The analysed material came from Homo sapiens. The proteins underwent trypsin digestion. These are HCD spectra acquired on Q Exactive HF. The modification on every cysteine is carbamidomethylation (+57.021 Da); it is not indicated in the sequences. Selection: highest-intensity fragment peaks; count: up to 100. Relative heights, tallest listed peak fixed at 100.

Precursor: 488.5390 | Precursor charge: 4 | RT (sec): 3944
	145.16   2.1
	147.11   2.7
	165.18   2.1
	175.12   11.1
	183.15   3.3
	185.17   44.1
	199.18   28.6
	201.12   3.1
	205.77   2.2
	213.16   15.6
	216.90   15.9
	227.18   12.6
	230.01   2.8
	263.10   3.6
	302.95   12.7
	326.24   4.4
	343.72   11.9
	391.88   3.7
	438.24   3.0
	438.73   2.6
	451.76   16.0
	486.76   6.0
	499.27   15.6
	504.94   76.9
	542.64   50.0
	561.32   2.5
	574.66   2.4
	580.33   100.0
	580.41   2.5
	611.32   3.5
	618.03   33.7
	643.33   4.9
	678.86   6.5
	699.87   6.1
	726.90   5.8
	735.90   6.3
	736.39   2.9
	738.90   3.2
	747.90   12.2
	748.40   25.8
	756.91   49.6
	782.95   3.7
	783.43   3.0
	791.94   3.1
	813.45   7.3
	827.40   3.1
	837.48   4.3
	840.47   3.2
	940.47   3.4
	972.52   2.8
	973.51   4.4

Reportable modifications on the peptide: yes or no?
No reportable modification.

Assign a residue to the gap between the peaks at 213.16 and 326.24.
That is a gap of 113.08, so it matches leucine or isoleucine (L/I) (residue mass 113.08).

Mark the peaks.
[(580.33, "y14+++"), (504.94, "y12+++"), (542.64, "y13+++"), (756.91, "y12++"), (185.17, "a2"), (618.03, "y15+++"), (199.18, "internal-LL-CO"), (748.40, "y12-NH3++"), (451.76, "y7++"), (213.16, "b2"), (227.18, "internal-LL"), (747.90, "y12-H2O++"), (343.72, "y5++"), (175.12, "y1"), (813.45, "y13++"), (699.87, "y11-NH3++"), (643.33, "y10-NH3++"), (326.24, "b3"), (391.88, "y9+++"), (611.32, "internal-PLERD")]

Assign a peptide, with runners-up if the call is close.
VLLLPLERDSELLRER
Chance of being right: 99%

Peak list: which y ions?
y1, y5, y7, y9, y12, y13, y14 and y15.

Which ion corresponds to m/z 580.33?
The ion at m/z 580.33 is y14+++, corresponding to the last 14 residues (LLPLERDSELLRER), charge 3+.

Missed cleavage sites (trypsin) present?
The sequence shows 2: after R8 and R14.

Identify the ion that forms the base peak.
m/z 580.33 corresponds to y14+++, i.e. the last 14 residues (LLPLERDSELLRER), charge 3+.